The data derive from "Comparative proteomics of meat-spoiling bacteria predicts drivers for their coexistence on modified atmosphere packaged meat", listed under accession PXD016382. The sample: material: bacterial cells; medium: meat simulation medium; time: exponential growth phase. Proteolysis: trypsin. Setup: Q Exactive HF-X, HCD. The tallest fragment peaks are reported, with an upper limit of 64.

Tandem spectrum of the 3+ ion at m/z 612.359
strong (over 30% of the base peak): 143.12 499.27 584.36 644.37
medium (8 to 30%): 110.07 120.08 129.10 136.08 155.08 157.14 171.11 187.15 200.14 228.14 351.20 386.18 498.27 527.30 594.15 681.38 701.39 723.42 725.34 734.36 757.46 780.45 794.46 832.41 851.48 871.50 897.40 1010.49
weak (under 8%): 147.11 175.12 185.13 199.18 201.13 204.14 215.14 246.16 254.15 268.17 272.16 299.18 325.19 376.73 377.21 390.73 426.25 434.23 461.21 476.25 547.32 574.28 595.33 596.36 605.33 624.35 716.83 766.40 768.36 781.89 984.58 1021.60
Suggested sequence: K[Carbamidomethyl]GVNAPGVAINLPGITEK - 20%; or [Carbamidomethyl]-KGVNAPGVAINLPGITEK - 10%; or anything else - 70%
Neutral mass: 1834.055 Da
Peaks accounted for for the leading candidate: 129.10 y1-H2O | 147.11 y1 | 228.14 internal-GVA | 254.15 internal-PGV | 268.17 internal-LPG | 272.16 internal-GIT | 299.18 internal-AIN | 325.19 b3-NH3 | 377.21 y3 | 390.73 b8 2+ | 426.25 b9 2+ | 527.30 b5 | 547.32 y5 | 596.36 b12 2+ | 624.35 b6 | 644.37 y6 | 681.38 b7 | 757.46 y7 | 780.45 b8 | 851.48 b9 | 871.50 y8 | 984.58 y9